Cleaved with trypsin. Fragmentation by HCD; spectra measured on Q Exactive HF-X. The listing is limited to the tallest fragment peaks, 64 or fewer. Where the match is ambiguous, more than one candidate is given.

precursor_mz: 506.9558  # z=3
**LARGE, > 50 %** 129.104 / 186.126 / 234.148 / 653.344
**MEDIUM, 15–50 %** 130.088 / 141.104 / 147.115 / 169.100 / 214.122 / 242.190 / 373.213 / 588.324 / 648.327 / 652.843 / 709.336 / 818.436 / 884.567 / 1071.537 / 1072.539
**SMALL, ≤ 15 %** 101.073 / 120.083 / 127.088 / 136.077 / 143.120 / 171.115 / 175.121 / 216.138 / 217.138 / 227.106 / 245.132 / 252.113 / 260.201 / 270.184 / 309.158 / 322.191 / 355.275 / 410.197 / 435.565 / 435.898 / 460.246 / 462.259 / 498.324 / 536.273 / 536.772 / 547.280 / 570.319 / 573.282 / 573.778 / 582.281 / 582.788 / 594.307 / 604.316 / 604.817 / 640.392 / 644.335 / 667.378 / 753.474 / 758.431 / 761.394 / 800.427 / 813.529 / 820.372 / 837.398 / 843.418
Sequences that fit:
- MKGATVIGLTSSPEK: high
Modified residues: none; Chemical formula: C65H115N17O22S; Intensity explained: 30%; Bonds covered: 9 of 14; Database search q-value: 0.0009; Measured neutral mass: 1517.846 Da; Order taken from the database: M1-T5, P13-E14
Fragment matches:
| m/z | ion |
|---|---|
| 129.104 | y1-18 |
| 130.088 | y1-17 |
| 147.115 | y1 |
| 245.132 | b5^2 |
| 270.184 | int VIG |
| 373.213 | y3 |
| 460.246 | y4 |
| 547.280 | y5 |
| 570.319 | b6-18 |
| 588.324 | b6 |
| 648.327 | y6 |
| 758.431 | b8 |
| 800.427 | y8-18 |
| 818.436 | y8 |